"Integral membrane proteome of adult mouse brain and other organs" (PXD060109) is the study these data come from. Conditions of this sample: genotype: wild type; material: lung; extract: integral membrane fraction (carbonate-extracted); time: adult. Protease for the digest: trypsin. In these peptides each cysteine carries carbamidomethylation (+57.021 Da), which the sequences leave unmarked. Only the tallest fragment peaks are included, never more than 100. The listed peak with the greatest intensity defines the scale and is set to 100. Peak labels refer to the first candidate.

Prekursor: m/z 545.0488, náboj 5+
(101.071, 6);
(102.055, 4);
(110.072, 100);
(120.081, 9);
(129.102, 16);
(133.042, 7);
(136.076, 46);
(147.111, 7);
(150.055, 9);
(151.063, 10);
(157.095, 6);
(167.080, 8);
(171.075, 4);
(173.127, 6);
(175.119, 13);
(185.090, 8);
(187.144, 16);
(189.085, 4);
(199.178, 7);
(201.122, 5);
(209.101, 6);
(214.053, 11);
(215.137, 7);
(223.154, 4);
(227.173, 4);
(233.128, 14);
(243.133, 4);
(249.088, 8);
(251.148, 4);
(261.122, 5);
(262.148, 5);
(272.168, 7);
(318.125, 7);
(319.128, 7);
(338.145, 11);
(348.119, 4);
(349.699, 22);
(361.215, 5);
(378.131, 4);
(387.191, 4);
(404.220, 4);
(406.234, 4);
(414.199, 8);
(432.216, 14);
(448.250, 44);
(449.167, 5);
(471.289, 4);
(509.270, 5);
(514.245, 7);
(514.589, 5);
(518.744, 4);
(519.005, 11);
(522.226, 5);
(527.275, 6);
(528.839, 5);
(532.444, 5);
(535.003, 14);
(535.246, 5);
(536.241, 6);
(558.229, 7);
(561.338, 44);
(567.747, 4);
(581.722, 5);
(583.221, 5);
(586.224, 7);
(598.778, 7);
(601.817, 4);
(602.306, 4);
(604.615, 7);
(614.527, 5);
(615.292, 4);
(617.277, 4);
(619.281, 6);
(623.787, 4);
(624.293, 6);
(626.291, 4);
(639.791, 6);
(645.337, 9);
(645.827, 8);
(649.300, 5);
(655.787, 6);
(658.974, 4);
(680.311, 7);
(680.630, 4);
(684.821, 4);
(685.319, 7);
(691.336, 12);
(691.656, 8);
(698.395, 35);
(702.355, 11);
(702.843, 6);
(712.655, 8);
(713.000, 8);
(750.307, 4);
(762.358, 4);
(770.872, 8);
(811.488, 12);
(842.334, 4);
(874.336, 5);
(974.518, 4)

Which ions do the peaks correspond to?
175.119: y1, 262.148: y2, 361.215: y3, 448.250: y4, 561.338: y5, 698.395: y6, 349.699: y6++, 811.488: y7, 406.234: y7++, 974.518: y8, 601.817: y10++, 645.337: y11++, 702.355: y12++, 770.872: y13++, 680.311: y17+++, 712.655: y18+++, 249.088: b2, 378.131: b3, 449.167: b4, 586.224: b5, 874.336: b15++, 583.221: b15+++, 272.168: y5-H2O++, 762.358: y13-NH3++, 185.090: b2-CH4SO, 522.226: b5-CH4SO, 619.281: b6-CH4SO, 558.229: a5, 171.075: int. ST-H2O, 173.127: int. LS-CO, 189.085: int. ST, 201.122: int. LS, 209.101: int. AH, 223.154: int. LH-CO, 233.128: int. PY-CO, 251.148: int. LH, 261.122: int. PY, 338.145: int. EAH, 348.119: int. M(+15.99)EA, 102.055: Imm-E, 110.072: Imm-H, 136.076: Imm-Y

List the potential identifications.
TM(+15.99)EAHPYSTM(+15.99)HNSNNYLHLSVSR
Conf.: 99%
Other contenders: n/a

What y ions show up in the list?
y1, y2, y3, y4, y5, y6, y7, y8, y10, y11, y12, y13, y17 and y18.

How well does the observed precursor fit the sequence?
Theoretical m/z = 545.0487, thus error = +0.2 ppm.

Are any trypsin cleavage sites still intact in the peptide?
The peptide contains none.